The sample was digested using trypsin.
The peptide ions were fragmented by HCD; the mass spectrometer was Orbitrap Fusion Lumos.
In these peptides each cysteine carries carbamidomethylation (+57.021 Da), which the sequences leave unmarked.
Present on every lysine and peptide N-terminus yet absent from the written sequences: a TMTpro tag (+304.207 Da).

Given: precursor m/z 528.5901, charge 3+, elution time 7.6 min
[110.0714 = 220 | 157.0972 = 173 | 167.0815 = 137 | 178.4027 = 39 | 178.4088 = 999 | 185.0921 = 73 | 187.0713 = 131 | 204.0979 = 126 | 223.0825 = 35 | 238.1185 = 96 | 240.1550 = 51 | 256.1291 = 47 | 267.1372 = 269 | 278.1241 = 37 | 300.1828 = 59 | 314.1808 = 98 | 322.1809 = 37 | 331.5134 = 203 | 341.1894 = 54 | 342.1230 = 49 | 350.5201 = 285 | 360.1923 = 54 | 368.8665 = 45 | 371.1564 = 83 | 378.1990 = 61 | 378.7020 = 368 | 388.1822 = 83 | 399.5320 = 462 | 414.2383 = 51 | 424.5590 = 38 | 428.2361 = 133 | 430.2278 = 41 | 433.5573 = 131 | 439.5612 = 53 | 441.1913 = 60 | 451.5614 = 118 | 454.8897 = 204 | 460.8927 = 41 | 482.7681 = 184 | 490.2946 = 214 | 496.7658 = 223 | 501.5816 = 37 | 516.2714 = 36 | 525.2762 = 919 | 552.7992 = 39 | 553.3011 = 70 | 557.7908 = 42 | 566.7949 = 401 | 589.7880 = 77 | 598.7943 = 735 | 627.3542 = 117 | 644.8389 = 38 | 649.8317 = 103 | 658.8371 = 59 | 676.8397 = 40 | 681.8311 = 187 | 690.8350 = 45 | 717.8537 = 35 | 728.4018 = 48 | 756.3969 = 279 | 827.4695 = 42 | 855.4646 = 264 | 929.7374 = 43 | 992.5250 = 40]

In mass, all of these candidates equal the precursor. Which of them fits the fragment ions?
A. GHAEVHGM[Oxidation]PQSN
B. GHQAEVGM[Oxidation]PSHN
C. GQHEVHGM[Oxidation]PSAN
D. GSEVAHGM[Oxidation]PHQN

Option C, GQHEVHGM[Oxidation]PSAN. Matches among the b and y ions: 2 for A, 2 for B, 14 for C and 0 for D.

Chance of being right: 99%
Fragment matches: 204.0979 [y2], 388.1822 [y4], 490.2946 [b2], 627.3542 [b3], 314.1808 [b3++], 756.3969 [b4], 378.7020 [b4++], 855.4646 [b5], 428.2361 [b5++], 992.5250 [b6], 496.7658 [b6++], 525.2762 [b7++], 598.7943 [b8++], 690.8350 [b10++], 187.0713 [y2-NH3], 371.1564 [y4-NH3], 516.2714 [b7-H2O++], 589.7880 [b8-H2O++], 681.8311 [b10-H2O++], 728.4018 [a4], 827.4695 [a5], 157.0972 [PS-CO internal], 167.0815 [PS-H2O internal], 185.0921 [PS internal], 238.1185 [PSA-H2O internal], 256.1291 [PSA internal], 342.1230 [HGM[Oxidation] internal], 441.1913 [VHGM[Oxidation] internal], 110.0714 [imm H]